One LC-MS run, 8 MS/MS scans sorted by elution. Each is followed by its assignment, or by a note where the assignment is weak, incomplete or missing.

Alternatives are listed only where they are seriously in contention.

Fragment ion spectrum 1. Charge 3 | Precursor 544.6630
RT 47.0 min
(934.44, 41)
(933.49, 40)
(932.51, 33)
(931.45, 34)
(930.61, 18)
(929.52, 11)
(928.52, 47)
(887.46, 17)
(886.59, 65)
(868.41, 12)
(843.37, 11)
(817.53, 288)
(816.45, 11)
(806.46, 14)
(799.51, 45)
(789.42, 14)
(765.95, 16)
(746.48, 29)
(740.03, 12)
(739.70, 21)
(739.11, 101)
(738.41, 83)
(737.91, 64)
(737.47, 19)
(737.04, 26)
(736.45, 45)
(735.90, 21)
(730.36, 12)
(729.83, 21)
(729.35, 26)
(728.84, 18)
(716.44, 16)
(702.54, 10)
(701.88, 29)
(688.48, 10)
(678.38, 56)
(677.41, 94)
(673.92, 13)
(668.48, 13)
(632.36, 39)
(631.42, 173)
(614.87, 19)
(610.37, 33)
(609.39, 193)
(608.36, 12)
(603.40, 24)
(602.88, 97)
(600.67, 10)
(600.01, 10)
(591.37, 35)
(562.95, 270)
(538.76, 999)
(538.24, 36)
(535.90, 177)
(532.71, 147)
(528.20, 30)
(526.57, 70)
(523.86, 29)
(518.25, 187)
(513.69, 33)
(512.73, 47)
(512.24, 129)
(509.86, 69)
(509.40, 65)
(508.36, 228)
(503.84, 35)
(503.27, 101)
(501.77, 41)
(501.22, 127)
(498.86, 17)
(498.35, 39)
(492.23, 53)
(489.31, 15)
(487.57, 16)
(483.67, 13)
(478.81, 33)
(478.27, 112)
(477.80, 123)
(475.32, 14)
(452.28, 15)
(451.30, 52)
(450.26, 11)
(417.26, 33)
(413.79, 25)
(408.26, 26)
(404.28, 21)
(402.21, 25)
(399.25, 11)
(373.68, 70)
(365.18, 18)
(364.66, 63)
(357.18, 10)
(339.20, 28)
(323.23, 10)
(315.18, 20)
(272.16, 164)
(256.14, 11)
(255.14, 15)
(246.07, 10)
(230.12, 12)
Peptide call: (tmtpro)-VAGVPASHTGK(tmtpro)
How sure: 0.99
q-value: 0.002
Peak annotations: y1 at 451.30; y2 at 508.36; y3 at 609.39; y4 at 746.48; y5²⁺ at 417.26; y7²⁺ at 501.22; b1 at 404.28; b4 at 631.42; b6 at 799.51; b7 at 886.59; b8²⁺ at 512.24; b9²⁺ at 562.95; b8-H2O²⁺ at 503.27; p-H2O³⁺ at 538.76; y1 iso1 at 452.28; y2 iso1 at 509.40; y3 iso1 at 610.37; b4 iso1 at 632.36; b7 iso1 at 887.46

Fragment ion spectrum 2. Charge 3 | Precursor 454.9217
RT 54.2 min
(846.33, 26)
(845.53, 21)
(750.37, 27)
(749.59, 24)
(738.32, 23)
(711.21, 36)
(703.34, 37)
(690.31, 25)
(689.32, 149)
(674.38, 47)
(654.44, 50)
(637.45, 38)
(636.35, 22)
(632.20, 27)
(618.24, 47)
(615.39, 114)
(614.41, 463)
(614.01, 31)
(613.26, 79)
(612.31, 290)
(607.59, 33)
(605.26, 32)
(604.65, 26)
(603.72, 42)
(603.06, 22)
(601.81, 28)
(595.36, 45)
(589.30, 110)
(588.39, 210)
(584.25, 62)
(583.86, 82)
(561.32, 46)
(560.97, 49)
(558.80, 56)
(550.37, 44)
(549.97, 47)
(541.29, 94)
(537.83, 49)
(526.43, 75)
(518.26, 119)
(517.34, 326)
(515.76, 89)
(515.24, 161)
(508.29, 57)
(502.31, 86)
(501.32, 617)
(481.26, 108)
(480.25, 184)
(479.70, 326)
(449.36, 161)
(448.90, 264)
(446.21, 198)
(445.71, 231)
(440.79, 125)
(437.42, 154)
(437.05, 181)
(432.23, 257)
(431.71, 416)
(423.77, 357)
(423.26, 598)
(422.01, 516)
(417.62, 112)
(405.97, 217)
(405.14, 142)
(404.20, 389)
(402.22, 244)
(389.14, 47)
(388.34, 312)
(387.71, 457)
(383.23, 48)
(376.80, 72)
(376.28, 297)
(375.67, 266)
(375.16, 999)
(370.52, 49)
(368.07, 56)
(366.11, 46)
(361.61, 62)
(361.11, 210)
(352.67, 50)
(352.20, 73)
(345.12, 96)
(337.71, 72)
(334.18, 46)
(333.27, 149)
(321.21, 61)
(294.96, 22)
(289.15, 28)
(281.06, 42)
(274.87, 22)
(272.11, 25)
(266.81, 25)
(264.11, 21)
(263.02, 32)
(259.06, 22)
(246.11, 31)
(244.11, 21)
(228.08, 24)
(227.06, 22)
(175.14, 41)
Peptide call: (tmtpro)-LVAADLDADR
How sure: 0.50
Lower-ranked matches: (tmtpro)-AAADGDRRAR - 0.15; (tmtpro)-APDADRSLGR selected as M+1 - 0.10
More than one peptide fits the precursor and some of the fragments.
Peak annotations, taking the likeliest candidate: y1 at 175.14; y3 at 361.11; y7²⁺ at 388.34; y8 at 846.33; y8²⁺ at 423.77; b2 at 517.34; b3 at 588.39; b5²⁺ at 387.71; p-H2O³⁺ at 448.90; b2 iso1 at 518.26

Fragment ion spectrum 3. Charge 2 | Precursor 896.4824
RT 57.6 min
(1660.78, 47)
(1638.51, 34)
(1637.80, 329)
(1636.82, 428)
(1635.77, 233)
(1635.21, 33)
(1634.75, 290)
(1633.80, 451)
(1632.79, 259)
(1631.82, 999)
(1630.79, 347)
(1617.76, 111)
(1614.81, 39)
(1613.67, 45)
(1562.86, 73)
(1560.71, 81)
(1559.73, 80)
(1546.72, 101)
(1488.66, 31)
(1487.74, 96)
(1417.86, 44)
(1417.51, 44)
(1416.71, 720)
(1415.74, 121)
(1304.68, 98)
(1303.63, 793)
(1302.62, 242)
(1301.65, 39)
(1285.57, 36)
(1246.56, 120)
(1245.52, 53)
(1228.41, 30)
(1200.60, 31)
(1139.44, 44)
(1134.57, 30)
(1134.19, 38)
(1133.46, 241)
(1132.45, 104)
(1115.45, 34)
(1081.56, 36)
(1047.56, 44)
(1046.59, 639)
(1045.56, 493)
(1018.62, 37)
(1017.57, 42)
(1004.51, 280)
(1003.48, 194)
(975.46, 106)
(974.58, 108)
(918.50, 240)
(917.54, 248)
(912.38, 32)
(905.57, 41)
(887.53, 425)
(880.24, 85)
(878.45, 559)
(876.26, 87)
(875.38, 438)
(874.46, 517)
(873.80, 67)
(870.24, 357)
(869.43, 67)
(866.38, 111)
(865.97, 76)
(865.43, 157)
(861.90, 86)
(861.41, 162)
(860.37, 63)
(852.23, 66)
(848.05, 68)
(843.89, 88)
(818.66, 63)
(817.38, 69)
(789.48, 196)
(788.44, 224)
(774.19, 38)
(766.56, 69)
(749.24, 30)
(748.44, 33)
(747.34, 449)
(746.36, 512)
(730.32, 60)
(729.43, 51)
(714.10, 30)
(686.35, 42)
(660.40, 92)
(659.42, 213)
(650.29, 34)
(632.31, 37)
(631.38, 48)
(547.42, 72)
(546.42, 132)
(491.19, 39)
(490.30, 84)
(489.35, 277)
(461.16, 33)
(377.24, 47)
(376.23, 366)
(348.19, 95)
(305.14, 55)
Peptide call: (tmtpro)-AIGLEEGAPGTTGSAR selected as M+1
How sure: 0.99
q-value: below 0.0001
Peak annotations: y8 at 746.36; y9 at 817.38; y10 at 874.46; y11 at 1003.48; y12 at 1132.45; y13 at 1245.52; y14 at 1302.62; y15 at 1415.74; b1 at 376.23; b2 at 489.35; b3 at 546.42; b4 at 659.42; b5 at 788.44; b6 at 917.54; b7 at 974.58; b8 at 1045.56; y8-NH3 at 729.43; y12-NH3 at 1115.45; y14-NH3 at 1285.57; a1 at 348.19; a8 at 1017.57; b1 iso1 at 377.24; b2 iso1 at 490.30; b4 iso1 at 660.40

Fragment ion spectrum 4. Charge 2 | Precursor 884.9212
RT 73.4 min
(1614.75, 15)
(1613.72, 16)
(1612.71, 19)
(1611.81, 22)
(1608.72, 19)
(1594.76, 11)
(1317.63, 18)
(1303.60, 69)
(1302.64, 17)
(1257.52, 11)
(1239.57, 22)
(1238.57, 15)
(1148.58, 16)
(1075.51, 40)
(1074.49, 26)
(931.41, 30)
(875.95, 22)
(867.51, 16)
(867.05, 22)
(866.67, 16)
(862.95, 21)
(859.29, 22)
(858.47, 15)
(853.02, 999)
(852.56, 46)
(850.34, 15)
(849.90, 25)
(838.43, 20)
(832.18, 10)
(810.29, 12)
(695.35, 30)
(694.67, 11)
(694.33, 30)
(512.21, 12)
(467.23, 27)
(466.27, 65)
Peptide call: (tmtpro)-M(ox)GYWTDLDGAYR selected as M+1
How sure: 0.60
Peak annotations: y4 at 466.27; y6 at 694.33; b6 at 1074.49; b8 at 1302.64; a5 at 931.41; y4 iso1 at 467.23

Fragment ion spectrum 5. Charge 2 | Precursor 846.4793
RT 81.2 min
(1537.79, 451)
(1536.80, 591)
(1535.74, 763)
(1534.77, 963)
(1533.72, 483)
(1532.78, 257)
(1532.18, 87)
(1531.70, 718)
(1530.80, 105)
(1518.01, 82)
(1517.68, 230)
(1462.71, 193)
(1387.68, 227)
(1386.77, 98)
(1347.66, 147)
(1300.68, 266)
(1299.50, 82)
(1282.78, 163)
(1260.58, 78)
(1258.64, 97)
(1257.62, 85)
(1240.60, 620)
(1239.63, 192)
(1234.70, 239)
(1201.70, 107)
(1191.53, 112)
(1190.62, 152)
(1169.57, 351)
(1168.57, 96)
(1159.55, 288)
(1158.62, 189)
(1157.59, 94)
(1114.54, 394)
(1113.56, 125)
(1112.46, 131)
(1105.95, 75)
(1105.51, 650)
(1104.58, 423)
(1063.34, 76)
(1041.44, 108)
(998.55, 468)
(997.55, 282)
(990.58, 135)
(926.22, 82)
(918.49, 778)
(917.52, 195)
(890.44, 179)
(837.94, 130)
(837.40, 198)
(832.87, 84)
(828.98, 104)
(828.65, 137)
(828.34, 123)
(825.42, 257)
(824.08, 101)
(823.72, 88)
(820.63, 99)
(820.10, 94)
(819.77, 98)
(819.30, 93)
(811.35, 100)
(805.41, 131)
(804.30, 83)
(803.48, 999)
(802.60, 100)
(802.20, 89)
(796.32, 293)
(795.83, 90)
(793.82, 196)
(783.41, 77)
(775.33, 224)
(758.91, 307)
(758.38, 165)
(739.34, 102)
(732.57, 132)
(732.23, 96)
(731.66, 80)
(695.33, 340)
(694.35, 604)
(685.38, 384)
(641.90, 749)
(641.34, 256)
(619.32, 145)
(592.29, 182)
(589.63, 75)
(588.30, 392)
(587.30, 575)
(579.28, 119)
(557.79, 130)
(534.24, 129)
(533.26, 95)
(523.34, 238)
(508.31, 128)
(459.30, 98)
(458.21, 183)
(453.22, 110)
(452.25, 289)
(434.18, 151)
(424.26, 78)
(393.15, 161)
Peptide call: (tmtpro)-FAGN(deam)PVVDEIGIR
How sure: 0.35
Lower-ranked matches: (tmtpro)-FAGNPVVDEIGIR selected as M+1 - 0.15
Either deamidation, or the instrument picked a heavier isotope.
Peak annotations, taking the likeliest candidate: y4 at 458.21; y5 at 587.30; y9 at 997.55; y10 at 1112.46; y11 at 1169.57; y12 at 1240.60; b1 at 452.25; b2 at 523.34; b7 at 990.58; b8 at 1105.51; b9 at 1234.70; b10 at 1347.66; b12 at 1517.68; y7-H2O at 783.41; b5-NH3 at 775.33; b11-H2O at 1386.77; b11-NH3 at 1387.68; a1 at 424.26; p-H2O²⁺ at 837.40; b1 iso1 at 453.22

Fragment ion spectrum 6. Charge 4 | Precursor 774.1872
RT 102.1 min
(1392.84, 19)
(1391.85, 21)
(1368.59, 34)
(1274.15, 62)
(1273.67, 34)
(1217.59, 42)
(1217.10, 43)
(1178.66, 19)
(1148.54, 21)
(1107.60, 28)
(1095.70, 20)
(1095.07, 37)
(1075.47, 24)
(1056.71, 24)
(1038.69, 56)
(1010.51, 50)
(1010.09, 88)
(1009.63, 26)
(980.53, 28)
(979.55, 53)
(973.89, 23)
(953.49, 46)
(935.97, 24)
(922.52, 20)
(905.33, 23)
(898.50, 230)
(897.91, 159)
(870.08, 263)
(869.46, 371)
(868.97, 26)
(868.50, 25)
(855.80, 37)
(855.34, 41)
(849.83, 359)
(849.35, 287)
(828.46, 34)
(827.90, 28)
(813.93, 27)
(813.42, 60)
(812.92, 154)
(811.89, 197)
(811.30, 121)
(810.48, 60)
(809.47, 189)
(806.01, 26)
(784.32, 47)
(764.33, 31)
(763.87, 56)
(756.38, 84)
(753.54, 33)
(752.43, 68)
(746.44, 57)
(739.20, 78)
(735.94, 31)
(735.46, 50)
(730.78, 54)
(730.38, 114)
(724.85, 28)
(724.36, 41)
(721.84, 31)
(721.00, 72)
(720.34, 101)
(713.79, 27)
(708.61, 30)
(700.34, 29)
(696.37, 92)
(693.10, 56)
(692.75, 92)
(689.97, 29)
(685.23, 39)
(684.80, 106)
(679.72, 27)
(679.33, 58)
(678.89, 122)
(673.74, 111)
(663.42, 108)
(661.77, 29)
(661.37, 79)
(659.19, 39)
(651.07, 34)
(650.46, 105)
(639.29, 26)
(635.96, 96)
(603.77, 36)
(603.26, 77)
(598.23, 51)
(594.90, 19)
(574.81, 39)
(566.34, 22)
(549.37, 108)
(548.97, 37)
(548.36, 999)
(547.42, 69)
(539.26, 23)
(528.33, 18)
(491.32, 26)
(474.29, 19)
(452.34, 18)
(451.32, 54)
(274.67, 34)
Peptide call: (tmtpro)-PAGLTWM(ox)AGYAQGIGPTLDLVIPK(tmtpro)
How sure: 0.90
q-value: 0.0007
Peak annotations: y1 at 451.32; y2 at 548.36; y3 at 661.37; y9²⁺ at 650.46; y10²⁺ at 678.89; b8 at 1148.54; b10 at 1368.59; b10²⁺ at 684.80; b11²⁺ at 720.34; b14²⁺ at 869.46; b15²⁺ at 897.91; y1 iso1 at 452.34

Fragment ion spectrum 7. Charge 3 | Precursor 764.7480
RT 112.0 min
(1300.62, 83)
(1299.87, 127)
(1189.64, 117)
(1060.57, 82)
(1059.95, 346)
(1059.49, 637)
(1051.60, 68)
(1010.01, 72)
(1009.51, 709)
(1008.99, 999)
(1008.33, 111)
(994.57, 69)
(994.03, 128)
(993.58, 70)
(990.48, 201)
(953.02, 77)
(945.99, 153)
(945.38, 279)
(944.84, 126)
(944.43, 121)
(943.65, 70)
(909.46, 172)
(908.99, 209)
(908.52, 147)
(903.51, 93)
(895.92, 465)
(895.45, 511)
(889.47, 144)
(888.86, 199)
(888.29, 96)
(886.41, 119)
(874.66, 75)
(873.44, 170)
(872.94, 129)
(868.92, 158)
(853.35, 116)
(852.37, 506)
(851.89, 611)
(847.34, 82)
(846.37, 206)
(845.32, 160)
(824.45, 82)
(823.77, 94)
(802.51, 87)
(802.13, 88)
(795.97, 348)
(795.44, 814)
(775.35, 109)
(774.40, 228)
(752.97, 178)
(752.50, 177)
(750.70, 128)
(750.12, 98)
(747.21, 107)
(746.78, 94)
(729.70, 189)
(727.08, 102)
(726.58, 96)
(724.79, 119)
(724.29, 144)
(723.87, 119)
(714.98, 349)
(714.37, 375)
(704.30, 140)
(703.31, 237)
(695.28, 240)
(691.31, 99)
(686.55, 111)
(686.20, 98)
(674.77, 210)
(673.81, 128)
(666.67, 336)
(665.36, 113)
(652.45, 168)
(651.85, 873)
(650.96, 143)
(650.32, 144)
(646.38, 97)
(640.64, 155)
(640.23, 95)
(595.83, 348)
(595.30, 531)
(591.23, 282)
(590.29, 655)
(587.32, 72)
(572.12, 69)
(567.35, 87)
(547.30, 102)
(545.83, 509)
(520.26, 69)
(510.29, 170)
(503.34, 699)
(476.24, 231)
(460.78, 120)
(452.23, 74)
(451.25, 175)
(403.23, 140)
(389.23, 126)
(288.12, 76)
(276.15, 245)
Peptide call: (tmtpro)-AATADDAVAVLSEALSNITR
How sure: 0.90
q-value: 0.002
Peak annotations: y2 at 276.15; y3 at 389.23; y4 at 503.34; y5 at 590.29; y6 at 703.31; y7 at 774.40; y8 at 903.51; y9 at 990.48; y17²⁺ at 872.94; b10 at 1189.64; b10²⁺ at 595.30; b11²⁺ at 651.85; b12²⁺ at 695.28; b14²⁺ at 795.44; b15²⁺ at 851.89; b16²⁺ at 895.45; b18²⁺ at 1008.99; b19²⁺ at 1059.49; y5-H2O at 572.12; b17-H2O²⁺ at 943.65; a3 at 520.26; y8-NH3 or b16-H2O²⁺ at 886.41; y5 iso1 at 591.23; y6 iso1 at 704.30; y7 iso1 at 775.35

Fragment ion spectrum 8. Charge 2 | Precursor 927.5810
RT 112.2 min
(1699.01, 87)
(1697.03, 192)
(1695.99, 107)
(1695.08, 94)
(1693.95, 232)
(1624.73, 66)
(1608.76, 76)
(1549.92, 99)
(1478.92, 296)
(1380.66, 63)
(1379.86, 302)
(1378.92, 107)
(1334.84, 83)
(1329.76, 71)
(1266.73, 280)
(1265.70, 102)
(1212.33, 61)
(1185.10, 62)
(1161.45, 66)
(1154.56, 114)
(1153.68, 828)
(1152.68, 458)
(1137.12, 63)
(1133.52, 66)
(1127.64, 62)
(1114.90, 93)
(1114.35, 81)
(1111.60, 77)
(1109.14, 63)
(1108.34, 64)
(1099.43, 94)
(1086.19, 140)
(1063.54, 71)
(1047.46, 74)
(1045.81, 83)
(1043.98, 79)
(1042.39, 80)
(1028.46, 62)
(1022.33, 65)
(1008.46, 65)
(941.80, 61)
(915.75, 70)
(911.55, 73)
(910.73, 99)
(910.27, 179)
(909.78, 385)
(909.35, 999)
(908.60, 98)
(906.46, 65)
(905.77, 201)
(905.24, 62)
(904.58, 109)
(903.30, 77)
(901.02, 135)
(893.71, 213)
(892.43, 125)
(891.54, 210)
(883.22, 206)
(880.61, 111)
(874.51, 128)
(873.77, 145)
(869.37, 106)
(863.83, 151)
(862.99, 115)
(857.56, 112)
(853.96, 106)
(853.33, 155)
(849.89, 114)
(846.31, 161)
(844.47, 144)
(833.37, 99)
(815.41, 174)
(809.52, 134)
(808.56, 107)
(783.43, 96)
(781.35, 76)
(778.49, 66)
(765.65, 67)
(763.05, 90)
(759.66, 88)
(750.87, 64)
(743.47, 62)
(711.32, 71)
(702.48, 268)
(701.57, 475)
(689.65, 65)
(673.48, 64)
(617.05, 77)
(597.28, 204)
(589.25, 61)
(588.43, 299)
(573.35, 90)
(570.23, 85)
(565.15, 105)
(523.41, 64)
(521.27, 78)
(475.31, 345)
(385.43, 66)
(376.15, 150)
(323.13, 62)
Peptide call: (tmtpro)-AVLLPLVAGLAGLDAR selected as M+1
How sure: 0.25
Peak annotations: y12 at 1152.68; y13 at 1265.70; y14 at 1378.92; b1 at 376.15; b2 at 475.31; b3 at 588.43; b4 at 701.57; b12 at 1379.86; b6-H2O at 893.71; a4 at 673.48; b3 iso1 at 589.25; b4 iso1 at 702.48; b12 iso1 at 1380.66

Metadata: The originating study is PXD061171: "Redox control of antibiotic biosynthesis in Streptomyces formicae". Source organism: Streptomyces formicae. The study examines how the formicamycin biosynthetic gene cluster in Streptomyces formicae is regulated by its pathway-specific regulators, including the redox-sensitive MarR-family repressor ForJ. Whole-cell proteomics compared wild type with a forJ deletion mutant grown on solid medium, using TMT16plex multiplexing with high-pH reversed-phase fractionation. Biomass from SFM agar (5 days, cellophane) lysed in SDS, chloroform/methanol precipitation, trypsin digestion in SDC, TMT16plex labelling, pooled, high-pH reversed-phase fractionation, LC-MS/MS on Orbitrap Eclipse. Protease: trypsin. How were the spectra acquired? On Orbitrap Eclipse, using CID. Low-resolution MS/MS; allow 0.5 m/z on fragment masses.